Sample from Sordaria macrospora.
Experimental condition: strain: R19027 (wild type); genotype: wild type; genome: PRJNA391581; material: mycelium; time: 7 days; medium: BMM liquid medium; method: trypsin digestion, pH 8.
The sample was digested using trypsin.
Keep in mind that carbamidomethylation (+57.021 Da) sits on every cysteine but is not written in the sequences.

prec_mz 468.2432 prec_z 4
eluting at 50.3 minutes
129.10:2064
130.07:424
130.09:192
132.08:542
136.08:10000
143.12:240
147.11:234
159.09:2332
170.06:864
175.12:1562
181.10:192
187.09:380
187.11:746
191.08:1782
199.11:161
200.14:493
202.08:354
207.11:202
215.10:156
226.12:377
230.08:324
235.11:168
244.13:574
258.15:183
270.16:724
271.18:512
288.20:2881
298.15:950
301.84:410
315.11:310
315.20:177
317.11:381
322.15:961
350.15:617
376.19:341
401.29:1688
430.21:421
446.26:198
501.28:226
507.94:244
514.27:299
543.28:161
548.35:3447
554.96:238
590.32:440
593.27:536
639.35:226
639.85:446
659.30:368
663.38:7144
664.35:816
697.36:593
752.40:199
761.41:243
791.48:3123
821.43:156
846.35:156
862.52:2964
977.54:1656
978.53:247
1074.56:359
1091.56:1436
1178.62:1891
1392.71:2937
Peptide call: YWKDVSNDAKDFILR (high)
Modified residues: none; Molecular formula: C86H128N22O25; Share of listed intensity explained: 74%; Backbone bonds with an ion: 12 of 14; Protein: calcium/calmodulin-dependent protein kinase (SMACR_04619, A0A8S9A796); Residues: 243-257; Protein's organism: Sordaria macrospora
Marked peaks: 136.08 -> imm. Y, 159.09 -> imm. W, 175.12 -> y1, 187.11 -> int(VS), 200.14 -> int(AK), 202.08 -> int(SN), 215.10 -> int(DV), 230.08 -> int(ND), 244.13 -> int(KD), 271.18 -> y2-NH3, 288.20 -> y2, 317.11 -> int(SND), 322.15 -> a2, 350.15 -> b2, 401.29 -> y3, 430.21 -> int(WKD), 548.35 -> y4, 593.27 -> b4, 639.35 -> y11++, 663.38 -> y5, 752.40 -> y13-NH3++, 791.48 -> y6, 862.52 -> y7, 977.54 -> y8, 1074.56 -> y9-NH3, 1178.62 -> y10, 1392.71 -> y12